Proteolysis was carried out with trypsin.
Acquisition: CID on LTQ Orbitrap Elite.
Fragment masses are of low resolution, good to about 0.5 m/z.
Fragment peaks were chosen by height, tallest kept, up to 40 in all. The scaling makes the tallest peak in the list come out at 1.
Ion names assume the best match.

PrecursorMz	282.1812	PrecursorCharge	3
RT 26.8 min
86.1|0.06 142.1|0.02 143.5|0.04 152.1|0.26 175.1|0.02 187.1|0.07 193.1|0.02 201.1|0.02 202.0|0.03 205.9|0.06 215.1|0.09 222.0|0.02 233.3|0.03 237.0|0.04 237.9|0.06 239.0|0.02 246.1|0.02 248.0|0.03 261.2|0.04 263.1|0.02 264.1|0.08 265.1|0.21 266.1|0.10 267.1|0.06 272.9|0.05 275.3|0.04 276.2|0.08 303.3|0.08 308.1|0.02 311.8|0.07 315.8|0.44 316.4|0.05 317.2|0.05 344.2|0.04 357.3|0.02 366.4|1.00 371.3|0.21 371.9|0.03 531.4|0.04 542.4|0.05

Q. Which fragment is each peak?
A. 303.3 y2; 152.1 y2^2; 531.4 y4; 315.8 y5^2; 366.4 y6^2; 215.1 b2; 542.4 b5; 187.1 a2

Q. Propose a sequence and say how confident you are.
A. ITVIDRK
Match probability: 95%
Runners-up: n/a

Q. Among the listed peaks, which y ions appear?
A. y2, y4, y5 and y6.

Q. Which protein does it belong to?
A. Pyridine nucleotide-disulfide oxidoreductase (BAE27_04935, A0A1E7YP95), residues 33 to 39; it is shared, with other genes numbering 2.

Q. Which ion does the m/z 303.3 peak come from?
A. At m/z 303.3: y2, corresponding to the last 2 residues (RK), charge 1+.

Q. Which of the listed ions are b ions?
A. b2 and b5.